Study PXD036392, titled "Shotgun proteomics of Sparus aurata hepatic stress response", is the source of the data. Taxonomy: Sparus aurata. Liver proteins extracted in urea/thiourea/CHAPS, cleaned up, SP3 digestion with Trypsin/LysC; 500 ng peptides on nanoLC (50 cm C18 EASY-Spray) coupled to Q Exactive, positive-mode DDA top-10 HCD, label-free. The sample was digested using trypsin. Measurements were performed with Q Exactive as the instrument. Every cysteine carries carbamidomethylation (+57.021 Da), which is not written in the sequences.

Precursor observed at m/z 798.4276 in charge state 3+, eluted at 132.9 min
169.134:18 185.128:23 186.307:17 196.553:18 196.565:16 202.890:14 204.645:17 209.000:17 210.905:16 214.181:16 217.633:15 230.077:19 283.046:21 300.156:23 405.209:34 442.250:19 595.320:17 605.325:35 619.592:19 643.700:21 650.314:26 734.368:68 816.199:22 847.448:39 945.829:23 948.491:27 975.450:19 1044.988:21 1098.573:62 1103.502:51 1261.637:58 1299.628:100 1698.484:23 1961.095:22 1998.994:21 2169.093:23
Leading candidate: LADLVERDSVYLATIESLNSGK 90%
Elemental formula: C104H173N27O37; Calculated monoisotopic mass: 2392.2486 Da; Bond coverage: 9 of 21; From protein: Aldehyde dehydrogenase 1 family, member A2 (ALDH1A2, A0A671YRP8); Position in protein: 126-147; Observed mass: 2392.261 Da; Order not fixed by the main ion series: L1-A2, L4-V10, L12-A13, S17-L18, N19-K22
Assigned peaks: b2 (185.13) | b3 (300.16) | y4 (405.21) | y6 (605.33) | y7 (734.37) | y8 (847.45) | y9 (948.49) | b10 (1098.57) | b11 (1261.64)